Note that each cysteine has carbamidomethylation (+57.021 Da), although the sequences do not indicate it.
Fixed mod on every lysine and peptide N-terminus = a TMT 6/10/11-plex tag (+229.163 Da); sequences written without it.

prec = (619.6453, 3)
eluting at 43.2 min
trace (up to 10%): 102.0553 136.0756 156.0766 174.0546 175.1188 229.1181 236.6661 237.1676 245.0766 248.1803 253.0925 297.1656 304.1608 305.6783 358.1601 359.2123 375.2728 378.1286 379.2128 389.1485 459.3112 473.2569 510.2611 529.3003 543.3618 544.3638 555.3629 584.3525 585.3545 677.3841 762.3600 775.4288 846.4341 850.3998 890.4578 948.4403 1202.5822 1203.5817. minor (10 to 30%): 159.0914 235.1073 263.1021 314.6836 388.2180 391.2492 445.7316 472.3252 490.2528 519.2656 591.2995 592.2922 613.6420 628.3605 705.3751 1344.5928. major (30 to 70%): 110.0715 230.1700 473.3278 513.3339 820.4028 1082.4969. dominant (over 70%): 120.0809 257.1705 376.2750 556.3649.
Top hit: GSW[Dioxidation]LDFDFDHK (0.85)
Elemental formula: C80[13C]8H123N17[15N]2O25
Error: -0.3 ppm
Matched intensity: 69%
Source protein: DNA-directed RNA polymerase subunit beta (rpoB, A0ABX6NLD5)
Location: 179-189
Protein's organism: Oceanidesulfovibrio marinus
Annotated peaks: 110.0715 Imm-H; 120.0809 Imm-F; 159.0914 Imm-W; 229.1181 int(LD); 230.1700 tag ion; 235.1073 int(DF-28); 253.0925 int(DH); 257.1705 y2(2+); 263.1021 int(DF); 305.6783 y3-18(2+); 314.6836 y3(2+); 376.2750 y1; 378.1286 int(DFD); 379.2128 y4-18(2+); 388.2180 y4(2+); 445.7316 y5(2+); 510.2611 y6-18(2+); 513.3339 y2; 519.2656 y6(2+); 592.2922 b3; 613.6420 p-18(3+); 628.3605 y3; 677.3841 a4; 705.3751 b4; 775.4288 y4; 820.4028 b5; 890.4578 y5; 1082.4969 b7; 1344.5928 b9

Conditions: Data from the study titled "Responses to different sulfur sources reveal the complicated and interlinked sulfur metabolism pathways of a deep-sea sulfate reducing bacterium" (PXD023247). The sample is from Oceanidesulfovibrio marinus. Sample details: run type: fraction series; strain: CS1; material: cells. enzyme=trypsin. Acquisition: HCD on Q Exactive Plus.